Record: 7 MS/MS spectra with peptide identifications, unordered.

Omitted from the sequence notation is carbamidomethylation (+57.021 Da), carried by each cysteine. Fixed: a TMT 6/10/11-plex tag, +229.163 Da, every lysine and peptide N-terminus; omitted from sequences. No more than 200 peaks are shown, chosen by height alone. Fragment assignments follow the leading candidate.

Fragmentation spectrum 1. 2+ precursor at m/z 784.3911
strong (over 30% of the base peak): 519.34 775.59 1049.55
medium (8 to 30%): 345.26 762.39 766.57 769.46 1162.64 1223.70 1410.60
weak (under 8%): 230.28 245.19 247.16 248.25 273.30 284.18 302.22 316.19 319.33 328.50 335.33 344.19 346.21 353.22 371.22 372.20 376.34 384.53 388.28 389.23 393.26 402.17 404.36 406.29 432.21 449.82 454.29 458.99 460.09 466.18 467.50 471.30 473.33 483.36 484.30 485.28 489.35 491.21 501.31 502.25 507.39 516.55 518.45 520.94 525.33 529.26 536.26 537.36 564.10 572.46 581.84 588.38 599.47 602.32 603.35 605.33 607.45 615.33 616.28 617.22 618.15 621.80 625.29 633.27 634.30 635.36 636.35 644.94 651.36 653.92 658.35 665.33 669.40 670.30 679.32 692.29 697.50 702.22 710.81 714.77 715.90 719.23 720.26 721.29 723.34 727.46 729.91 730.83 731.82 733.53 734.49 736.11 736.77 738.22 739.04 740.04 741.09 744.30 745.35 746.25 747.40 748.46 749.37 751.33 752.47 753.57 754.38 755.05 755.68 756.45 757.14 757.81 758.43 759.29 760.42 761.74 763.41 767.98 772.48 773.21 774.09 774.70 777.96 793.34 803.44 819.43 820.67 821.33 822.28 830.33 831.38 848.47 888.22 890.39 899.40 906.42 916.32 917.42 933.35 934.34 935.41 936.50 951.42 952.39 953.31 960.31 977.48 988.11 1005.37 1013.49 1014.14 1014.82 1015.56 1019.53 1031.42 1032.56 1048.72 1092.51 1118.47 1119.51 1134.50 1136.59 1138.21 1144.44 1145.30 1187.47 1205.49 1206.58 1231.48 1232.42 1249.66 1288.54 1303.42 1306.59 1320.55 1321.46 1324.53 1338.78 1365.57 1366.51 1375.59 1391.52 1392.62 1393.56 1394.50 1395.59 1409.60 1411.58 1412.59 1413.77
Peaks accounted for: 406.29 (y_4), 747.40 (y_7), 848.47 (y_8), 1049.55 (y_10), 1136.59 (y_11), 1223.70 (y_12), 345.26 (b_1), 432.21 (b_2), 633.27 (b_4), 720.26 (b_5), 821.33 (b_6), 1162.64 (b_9), 1249.66 (b_10), 1393.56 (b_12), 389.23 (y_4-NH3), 803.44 (b_6-H2O), 519.34 (y_5 or b_3), 775.59 (p-H2O 2+), 721.29 (b_5 isotope), 748.46 (y_7 isotope), 822.28 (b_6 isotope), 1394.50 (b_12 isotope)
Proposed peptide: DSSNSTLDLSGSR
Assignment confidence: 99%
Precursor error: -0.8 ppm; Order not shown by the fragments: L7-L9, G11-S12

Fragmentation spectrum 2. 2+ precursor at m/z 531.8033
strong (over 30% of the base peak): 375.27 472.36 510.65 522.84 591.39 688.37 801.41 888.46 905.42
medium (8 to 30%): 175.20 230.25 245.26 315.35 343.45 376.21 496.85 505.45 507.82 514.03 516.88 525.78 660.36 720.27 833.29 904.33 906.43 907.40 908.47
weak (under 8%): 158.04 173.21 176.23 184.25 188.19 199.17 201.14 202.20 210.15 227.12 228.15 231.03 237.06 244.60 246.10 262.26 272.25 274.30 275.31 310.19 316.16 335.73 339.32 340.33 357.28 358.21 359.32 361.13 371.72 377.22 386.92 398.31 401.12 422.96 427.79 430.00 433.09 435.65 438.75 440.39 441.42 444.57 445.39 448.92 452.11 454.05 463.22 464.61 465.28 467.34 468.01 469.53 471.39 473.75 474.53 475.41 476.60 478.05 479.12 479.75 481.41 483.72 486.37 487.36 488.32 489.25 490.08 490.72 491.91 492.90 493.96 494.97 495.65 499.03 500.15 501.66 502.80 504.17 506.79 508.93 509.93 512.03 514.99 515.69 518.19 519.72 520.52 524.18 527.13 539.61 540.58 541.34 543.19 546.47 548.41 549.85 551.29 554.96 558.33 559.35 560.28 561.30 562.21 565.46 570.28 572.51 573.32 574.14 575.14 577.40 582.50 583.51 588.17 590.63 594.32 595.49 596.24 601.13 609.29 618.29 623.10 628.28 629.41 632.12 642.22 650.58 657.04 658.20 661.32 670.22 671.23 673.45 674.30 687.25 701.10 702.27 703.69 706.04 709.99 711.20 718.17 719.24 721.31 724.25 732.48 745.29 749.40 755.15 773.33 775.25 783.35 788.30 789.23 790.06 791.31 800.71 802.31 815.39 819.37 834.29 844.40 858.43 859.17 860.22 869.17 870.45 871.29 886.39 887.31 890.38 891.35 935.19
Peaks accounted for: 175.20 (y_1), 262.26 (y_2), 375.27 (y_3), 504.17 (y_4), 591.39 (y_5), 720.27 (y_6), 343.45 (b_1), 472.36 (b_2), 559.35 (b_3), 688.37 (b_4), 801.41 (b_5), 888.46 (b_6), 158.04 (y_1-NH3), 245.26 (y_2-NH3), 357.28 (y_3-H2O), 358.21 (y_3-NH3), 702.27 (y_6-H2O), 870.45 (b_6-H2O), 315.35 (a_1), 660.36 (a_4), 522.84 (p-H2O 2+), 359.32 (y_3-NH3 isotope), 376.21 (y_3 isotope), 560.28 (b_3 isotope), 721.31 (y_6 isotope), 802.31 (b_5 isotope), 871.29 (b_6-H2O isotope)
Proposed peptide: LESELSR
Assignment confidence: 99%
Precursor error: +0.1 ppm; Order not shown by the fragments: none

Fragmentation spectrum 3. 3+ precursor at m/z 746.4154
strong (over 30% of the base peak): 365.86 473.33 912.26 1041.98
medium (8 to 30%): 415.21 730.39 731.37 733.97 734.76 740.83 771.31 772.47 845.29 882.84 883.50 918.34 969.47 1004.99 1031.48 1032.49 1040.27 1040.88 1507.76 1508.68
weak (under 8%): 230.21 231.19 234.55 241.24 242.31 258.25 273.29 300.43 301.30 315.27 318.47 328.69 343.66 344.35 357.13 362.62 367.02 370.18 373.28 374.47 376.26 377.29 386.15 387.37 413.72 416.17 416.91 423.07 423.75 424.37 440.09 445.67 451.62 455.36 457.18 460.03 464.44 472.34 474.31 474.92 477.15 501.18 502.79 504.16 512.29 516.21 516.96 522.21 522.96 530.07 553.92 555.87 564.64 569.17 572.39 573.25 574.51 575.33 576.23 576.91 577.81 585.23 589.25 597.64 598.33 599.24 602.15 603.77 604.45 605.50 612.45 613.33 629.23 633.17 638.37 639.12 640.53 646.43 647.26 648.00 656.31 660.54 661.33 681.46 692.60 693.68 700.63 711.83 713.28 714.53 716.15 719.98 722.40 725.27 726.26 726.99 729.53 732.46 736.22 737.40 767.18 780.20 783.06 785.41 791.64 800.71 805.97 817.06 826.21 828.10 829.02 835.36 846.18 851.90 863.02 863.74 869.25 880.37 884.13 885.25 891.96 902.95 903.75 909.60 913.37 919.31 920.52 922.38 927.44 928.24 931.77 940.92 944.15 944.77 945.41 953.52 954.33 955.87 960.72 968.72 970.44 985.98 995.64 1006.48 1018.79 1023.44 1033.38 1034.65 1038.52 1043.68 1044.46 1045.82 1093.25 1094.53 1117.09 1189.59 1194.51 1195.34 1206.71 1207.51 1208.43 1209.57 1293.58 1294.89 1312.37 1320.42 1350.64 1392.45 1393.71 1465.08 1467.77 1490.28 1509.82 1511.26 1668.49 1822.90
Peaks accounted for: 376.26 (y_1), 473.33 (y_2), 730.39 (y_4), 365.86 (y_4 2+), 845.29 (y_5), 1043.68 (y_7), 1206.71 (y_8), 603.77 (y_8 2+), 733.97 (y_10 2+), 912.26 (y_14 2+), 969.47 (y_15 2+), 301.30 (b_1), 415.21 (b_2), 569.17 (b_4), 656.31 (b_5), 771.31 (b_6), 918.34 (b_7), 1031.48 (b_8), 516.21 (b_8 2+), 1194.51 (b_9), 1293.58 (b_10), 1507.76 (b_12), 882.84 (b_14 2+), 902.95 (y_14-H2O 2+), 377.29 (y_1 isotope), 416.17 (b_2 isotope), 474.31 (y_2 isotope), 772.47 (b_6 isotope), 846.18 (y_5 isotope), 919.31 (b_7 isotope), 1207.51 (y_8 isotope), 1508.68 (b_12 isotope)
Proposed peptide: ANPGSDFIYVVDTRPK
Assignment confidence: 99%
Precursor error: -0.6 ppm; Order not shown by the fragments: P3-G4, T13-R14

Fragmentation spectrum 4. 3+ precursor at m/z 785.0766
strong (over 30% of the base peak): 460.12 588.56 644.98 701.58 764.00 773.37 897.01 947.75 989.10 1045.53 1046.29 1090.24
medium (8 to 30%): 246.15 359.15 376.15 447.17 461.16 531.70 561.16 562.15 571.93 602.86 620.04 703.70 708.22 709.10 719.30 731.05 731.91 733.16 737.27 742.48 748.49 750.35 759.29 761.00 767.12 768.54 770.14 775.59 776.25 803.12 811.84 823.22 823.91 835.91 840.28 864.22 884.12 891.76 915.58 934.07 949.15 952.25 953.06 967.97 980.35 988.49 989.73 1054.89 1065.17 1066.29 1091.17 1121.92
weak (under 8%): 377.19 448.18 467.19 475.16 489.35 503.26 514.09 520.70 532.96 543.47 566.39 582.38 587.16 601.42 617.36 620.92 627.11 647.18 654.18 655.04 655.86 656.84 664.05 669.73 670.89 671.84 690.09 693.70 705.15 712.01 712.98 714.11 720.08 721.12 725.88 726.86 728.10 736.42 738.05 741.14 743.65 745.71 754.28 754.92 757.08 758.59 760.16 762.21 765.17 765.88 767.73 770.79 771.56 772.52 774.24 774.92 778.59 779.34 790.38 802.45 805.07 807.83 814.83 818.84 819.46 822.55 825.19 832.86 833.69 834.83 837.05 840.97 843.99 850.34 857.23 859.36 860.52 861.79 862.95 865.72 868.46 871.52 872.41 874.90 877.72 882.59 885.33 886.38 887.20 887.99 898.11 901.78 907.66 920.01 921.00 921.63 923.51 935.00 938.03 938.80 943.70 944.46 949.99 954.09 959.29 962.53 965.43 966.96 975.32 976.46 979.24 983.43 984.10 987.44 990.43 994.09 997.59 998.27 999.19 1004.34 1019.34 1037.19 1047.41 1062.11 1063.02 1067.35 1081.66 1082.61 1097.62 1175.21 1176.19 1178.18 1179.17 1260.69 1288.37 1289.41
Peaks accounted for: 246.15 (y_2), 359.15 (y_3), 460.12 (y_4), 561.16 (y_5), 708.22 (y_6), 952.25 (y_8), 803.12 (y_14 2+), 620.04 (b_4), 949.15 (b_7), 588.56 (b_9 2+), 644.98 (b_10 2+), 701.58 (b_11 2+), 823.22 (b_13 2+), 897.01 (b_14 2+), 947.75 (b_15 2+), 1054.89 (b_17 2+), 1090.24 (b_18 2+), 989.10 (b_16-H2O 2+), 1045.53 (b_17-H2O 2+), 461.16 (y_4 isotope), 562.15 (y_5 isotope), 620.92 (b_4 isotope), 709.10 (y_6 isotope), 949.99 (b_7 isotope), 953.06 (y_8 isotope)
Proposed peptide: GDMSEAELLILDEFTTLAR
Assignment confidence: 90%
Precursor error: -0.3 ppm; Order not shown by the fragments: G1-S4, A6-E7, D12-E13

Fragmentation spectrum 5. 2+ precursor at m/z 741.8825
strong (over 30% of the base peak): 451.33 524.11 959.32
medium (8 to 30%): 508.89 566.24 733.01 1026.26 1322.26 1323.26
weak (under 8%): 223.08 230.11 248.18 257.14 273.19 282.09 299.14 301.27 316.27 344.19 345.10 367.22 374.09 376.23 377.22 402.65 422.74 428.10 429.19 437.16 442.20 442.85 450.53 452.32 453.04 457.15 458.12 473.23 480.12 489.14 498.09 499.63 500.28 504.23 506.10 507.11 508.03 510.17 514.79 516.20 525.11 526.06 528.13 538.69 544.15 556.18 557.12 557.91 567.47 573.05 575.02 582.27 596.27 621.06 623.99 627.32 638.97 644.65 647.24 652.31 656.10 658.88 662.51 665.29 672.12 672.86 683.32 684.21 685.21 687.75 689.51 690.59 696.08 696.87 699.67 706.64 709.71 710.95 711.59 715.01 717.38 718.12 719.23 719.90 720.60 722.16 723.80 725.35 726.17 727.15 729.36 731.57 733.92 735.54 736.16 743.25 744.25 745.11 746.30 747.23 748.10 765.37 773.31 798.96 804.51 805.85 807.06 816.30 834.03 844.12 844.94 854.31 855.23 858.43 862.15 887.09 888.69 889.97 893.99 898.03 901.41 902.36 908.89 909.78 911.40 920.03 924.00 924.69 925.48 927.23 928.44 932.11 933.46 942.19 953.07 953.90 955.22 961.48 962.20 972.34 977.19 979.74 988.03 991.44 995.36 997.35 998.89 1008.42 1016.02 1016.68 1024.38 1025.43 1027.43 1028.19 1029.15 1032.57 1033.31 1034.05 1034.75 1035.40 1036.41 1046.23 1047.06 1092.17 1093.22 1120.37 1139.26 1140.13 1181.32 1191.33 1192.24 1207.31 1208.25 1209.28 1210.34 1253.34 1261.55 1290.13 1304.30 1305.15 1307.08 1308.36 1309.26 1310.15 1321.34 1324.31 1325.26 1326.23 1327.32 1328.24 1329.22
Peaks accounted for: 524.11 (y_4), 927.23 (y_7), 1026.26 (y_8), 344.19 (b_1), 457.15 (b_2), 556.18 (b_3), 684.21 (b_4), 959.32 (b_6), 1046.23 (b_7), 1209.28 (b_8), 1308.36 (b_9), 429.19 (a_2), 733.01 (p-H2O 2+), 458.12 (b_2 isotope), 525.11 (y_4 isotope), 557.12 (b_3 isotope), 685.21 (b_4 isotope), 1027.43 (y_8 isotope), 1047.06 (b_7 isotope), 1210.34 (b_8 isotope), 1309.26 (b_9 isotope)
Proposed peptide: NIVQCDSYVR
Assignment confidence: 99%
Precursor error: +0.3 ppm; Order not shown by the fragments: C5-D6

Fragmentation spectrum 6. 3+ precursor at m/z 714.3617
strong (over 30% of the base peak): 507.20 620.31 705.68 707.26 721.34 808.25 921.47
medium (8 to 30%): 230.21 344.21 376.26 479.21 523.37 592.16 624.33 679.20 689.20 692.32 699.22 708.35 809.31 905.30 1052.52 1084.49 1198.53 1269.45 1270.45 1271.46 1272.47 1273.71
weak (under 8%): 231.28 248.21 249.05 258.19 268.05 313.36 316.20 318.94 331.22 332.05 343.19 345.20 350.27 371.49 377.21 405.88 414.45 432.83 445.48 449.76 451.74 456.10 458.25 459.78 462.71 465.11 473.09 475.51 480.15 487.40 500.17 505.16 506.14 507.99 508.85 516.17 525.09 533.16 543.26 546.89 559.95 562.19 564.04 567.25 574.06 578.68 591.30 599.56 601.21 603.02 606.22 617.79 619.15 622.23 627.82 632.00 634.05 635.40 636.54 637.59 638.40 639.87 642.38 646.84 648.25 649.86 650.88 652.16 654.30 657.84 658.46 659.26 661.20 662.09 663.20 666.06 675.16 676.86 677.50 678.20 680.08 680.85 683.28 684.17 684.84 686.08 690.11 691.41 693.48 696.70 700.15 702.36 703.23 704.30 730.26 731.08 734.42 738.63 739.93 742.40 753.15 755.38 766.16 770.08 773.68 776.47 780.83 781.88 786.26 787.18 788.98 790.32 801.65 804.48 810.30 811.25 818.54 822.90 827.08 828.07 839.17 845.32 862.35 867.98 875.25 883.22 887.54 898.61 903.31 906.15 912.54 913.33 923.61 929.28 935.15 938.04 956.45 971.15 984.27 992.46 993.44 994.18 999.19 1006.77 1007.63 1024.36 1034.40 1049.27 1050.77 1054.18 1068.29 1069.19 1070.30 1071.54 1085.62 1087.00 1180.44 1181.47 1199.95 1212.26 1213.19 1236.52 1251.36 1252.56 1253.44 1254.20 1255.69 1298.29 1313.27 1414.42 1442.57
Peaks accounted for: 376.26 (y_1), 562.19 (y_3), 699.22 (y_4), 350.27 (y_4 2+), 705.68 (y_10 2+), 755.38 (y_11 2+), 992.46 (b_6), 1442.57 (b_10), 790.32 (b_11 2+), 377.21 (y_1 isotope), 700.15 (y_4 isotope), 993.44 (b_6 isotope)
Proposed peptide: SWEVNFGYTEHGEK
Assignment confidence: 90%
Precursor error: +0.1 ppm; Order not shown by the fragments: S1-E3, N5-F6, G7-E10, G12-E13

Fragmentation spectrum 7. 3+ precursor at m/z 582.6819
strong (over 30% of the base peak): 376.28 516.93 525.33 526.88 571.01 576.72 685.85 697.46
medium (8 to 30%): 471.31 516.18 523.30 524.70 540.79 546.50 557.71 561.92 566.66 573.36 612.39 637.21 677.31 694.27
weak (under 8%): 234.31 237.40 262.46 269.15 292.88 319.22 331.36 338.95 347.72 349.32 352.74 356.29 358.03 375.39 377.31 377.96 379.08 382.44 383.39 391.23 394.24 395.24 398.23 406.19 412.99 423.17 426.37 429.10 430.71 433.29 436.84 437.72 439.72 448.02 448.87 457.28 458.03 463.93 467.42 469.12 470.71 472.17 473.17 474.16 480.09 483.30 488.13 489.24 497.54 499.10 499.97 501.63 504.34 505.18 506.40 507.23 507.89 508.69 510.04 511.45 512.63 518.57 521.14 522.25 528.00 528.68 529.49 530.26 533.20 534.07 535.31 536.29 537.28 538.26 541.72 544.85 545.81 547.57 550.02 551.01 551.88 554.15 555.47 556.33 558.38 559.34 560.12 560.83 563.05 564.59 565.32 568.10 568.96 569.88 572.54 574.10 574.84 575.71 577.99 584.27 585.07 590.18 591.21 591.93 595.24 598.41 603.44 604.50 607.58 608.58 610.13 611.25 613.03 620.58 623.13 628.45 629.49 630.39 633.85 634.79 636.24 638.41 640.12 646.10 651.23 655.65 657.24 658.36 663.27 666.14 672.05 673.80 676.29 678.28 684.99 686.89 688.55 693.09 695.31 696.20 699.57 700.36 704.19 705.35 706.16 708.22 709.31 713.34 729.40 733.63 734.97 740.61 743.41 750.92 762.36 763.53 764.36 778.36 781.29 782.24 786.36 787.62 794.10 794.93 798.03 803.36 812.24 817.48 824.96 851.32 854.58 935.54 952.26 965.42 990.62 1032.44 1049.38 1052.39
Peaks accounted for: 376.28 (y_1), 523.30 (y_2), 637.21 (y_3), 694.27 (y_4), 525.33 (y_8 2+), 471.31 (b_2), 697.46 (b_4), 483.30 (b_7 2+), 526.88 (b_8 2+), 612.39 (b_10 2+), 685.85 (b_11 2+), 516.18 (y_8-H2O 2+), 546.50 (b_9-H2O 2+), 677.31 (y_4-NH3 or b_11-H2O 2+), 576.72 (p-H2O 3+), 377.31 (y_1 isotope), 472.17 (b_2 isotope), 695.31 (y_4 isotope)
Proposed peptide: QLILPGNSGNFK
Assignment confidence: 99%
Precursor error: -0.2 ppm; Order not shown by the fragments: Q1-L2, P5-N7

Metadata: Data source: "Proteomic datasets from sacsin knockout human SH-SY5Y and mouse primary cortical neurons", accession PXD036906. Material from Mus musculus was analysed. Proteolysis: trypsin. Fragmentation was carried out by CID. The fragment scans are low resolution (about ±0.5 m/z).